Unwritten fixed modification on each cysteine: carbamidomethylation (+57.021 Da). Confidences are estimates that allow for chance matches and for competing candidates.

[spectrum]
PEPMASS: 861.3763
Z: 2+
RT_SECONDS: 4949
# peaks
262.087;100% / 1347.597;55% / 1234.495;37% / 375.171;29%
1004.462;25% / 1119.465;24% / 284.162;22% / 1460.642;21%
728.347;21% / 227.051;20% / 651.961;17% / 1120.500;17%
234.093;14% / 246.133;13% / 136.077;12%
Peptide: TCILDDFEFYENR
Reliability: 0.99
PTMs: only the fixed ones
Formula: C76H108N18O26S
Theoretical neutral mass: 1720.7403 Da
Explained intensity: 79%
Backbone bonds with an ion: 6 of 12
Observed mass: 1720.738 Da
Order not shown by the fragments: T1-C2, F7-E8, F9-R13
Fragment ions:
136.077 → imm Y
234.093 → a2
262.087 → b2
375.171 → b3
728.347 → y5
1004.462 → y7
1119.465 → y8
1234.495 → y9
1347.597 → y10
1460.642 → y11

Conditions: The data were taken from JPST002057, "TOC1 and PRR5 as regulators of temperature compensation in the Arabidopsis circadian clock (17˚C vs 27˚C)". This sample is of Arabidopsis thaliana origin. Proteins were subjected to digestion with trypsin. Acquired on Orbitrap Exploris 480 with HCD.